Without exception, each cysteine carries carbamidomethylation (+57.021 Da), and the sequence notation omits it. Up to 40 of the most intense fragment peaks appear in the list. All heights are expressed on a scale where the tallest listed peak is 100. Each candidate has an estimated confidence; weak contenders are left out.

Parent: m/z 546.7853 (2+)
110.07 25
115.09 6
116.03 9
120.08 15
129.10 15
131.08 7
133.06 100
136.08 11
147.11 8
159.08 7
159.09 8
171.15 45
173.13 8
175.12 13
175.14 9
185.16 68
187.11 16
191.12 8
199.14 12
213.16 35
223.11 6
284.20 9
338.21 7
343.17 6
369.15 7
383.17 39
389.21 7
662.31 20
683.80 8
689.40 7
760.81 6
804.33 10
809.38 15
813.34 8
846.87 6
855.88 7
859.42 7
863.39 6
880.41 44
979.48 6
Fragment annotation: 147.11 = y1 | 389.21 = y3 | 662.31 = y6 | 809.38 = y7 | 880.41 = y8 | 979.48 = y9 | 213.16 = b2 | 284.20 = b3 | 129.10 = y1-H2O | 863.39 = y8-NH3 | 185.16 = a2 | 120.08 = Imm-F
Proposed sequence: IVAFGTDNQK
Match confidence: secure
Explained intensity: 38%
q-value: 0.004
Source protein: Probable acyl-CoA dehydrogenase FadE6 (fadE6, P95228)
Location: 445-454
Organism: Mycobacterium tuberculosis
Observed mass: 1091.556 Da
Cleavage: one end was not made by the enzyme

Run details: The study covers Homo sapiens and Mycobacterium tuberculosis H37Rv. Protease for the digest: trypsin. Analysis was carried out on Q Exactive HF-X.